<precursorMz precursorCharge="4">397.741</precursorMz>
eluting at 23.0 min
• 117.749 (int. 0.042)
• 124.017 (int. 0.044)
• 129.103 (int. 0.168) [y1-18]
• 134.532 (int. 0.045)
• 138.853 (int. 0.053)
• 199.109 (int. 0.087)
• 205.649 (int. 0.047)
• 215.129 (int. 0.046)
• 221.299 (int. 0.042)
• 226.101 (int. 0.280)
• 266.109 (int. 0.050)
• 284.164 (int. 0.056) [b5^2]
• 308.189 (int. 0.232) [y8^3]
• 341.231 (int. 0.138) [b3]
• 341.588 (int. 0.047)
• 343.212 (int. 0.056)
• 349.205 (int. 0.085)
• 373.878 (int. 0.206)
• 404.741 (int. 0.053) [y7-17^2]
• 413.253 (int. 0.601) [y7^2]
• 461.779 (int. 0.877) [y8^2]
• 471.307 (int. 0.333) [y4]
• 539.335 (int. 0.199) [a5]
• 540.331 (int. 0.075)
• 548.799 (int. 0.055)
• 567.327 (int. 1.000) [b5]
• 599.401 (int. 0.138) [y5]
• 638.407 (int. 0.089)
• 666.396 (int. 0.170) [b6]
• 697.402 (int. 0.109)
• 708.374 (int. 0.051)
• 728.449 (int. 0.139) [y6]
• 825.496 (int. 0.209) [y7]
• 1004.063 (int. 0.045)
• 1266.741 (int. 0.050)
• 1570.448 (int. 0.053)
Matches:
  IRAPEVPPEKPARK, very high
Calculated monoisotopic mass: 1586.9257 Da | Matched intensity: 72% | Backbone bonds with an ion: 7 of 13 | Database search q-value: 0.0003 | From protein: Titin (TTN, A0ABM5EUM0) | Organism: Pogona vitticeps | Neutral mass: 1586.935 Da | Stretches of unproven order: I1-A3, P4-E5, P11-K14

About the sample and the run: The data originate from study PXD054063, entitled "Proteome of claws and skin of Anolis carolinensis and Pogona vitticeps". Species listed for the study: Anolis carolinensis and Pogona vitticeps. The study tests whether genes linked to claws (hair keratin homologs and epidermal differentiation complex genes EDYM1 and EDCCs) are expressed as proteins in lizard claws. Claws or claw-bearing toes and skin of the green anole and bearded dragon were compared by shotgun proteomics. The sample: material: back skin. Digest: trypsin. The peptide ions were fragmented by HCD; the mass spectrometer was Orbitrap Exploris 480.